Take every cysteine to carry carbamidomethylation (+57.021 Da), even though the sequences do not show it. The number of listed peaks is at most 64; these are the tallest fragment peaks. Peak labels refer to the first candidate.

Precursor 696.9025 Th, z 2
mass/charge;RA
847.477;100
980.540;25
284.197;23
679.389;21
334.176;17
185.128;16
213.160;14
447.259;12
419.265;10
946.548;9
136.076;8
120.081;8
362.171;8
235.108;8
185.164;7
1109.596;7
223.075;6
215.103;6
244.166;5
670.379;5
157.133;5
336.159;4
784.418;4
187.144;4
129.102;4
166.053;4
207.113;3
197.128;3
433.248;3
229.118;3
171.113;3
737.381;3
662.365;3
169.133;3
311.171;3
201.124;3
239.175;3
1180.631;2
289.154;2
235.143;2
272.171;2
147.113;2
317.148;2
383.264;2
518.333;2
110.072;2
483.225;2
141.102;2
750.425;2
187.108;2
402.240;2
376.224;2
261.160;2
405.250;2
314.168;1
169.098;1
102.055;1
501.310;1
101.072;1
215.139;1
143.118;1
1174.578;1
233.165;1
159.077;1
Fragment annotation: 272.171 -> y2, 679.389 -> y6, 750.425 -> y7, 847.477 -> y8, 946.548 -> y9, 213.160 -> b2, 284.197 -> b3, 447.259 -> b4, 662.365 -> y6-NH3, 185.164 -> a2, 419.265 -> a4, 141.102 -> int(PA-CO), 143.118 -> int(VA-CO), 169.098 -> int(PA), 169.133 -> int(VP-CO), 171.113 -> int(VA), 197.128 -> int(VP), 207.113 -> int(AY-CO), 235.108 -> int(AY), 311.171 -> int(PVN), 334.176 -> int(VAY), 136.076 -> immonium Y
Best hit: LVAYVPAPPVNPR, confident
Calculated mass: 1391.7925 Da | Explained intensity: 61% | Bonds covered: 7 of 12 | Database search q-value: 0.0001 | Protein's organism: Danio rerio | Neutral mass: 1391.790 Da | Order not fixed by the main ion series: L1-V2, P8-N11, P12-R13

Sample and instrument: The sample under study is from Danio rerio. Experimental condition: material: larval heads. The protein sample was treated with trypsin for digestion. Instrument: Q Exactive. Fragment m/z values are singly charged equivalents where a charge could be assigned, and as recorded otherwise.